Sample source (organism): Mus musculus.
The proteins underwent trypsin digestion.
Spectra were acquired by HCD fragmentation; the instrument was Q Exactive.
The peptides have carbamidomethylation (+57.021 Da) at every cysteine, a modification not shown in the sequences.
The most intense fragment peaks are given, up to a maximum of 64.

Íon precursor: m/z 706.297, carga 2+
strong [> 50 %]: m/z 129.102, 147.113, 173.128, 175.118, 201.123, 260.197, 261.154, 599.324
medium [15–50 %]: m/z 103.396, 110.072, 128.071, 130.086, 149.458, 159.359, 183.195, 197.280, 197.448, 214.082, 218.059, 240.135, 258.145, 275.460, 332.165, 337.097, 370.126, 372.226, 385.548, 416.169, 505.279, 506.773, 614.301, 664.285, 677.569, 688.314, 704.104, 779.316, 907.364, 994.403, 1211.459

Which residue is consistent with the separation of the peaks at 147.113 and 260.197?
The separation is 113.084, consistent with leucine or isoleucine (L/I) at residue mass 113.084.

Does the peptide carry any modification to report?
No, nothing to report.

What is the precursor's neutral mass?
1410.579 Da, i.e. (m/z − 1.00728) × 2.

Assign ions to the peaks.
129.10 -> y1-H2O, 130.09 -> y1-NH3, 147.11 -> y1, 173.13 -> a2, 201.12 -> b2, 240.14 -> b3-H2O, 258.15 -> b3, 260.20 -> y2, 664.29 -> y5, 779.32 -> y6, 994.40 -> y8, 1211.46 -> y10

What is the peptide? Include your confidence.
* LSGCSQDCEDLK (confident)

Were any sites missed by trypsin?
No.

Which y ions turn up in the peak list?
y1, y2, y5, y6, y8 and y10.

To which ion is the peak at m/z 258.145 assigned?
The ion b3 accounts for m/z 258.145: the first 3 residues (LSG), charge 1+.

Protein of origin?
Prolow-density lipoprotein receptor-related protein 1 (Lrp1, Q91ZX7), residues 2950 to 2961.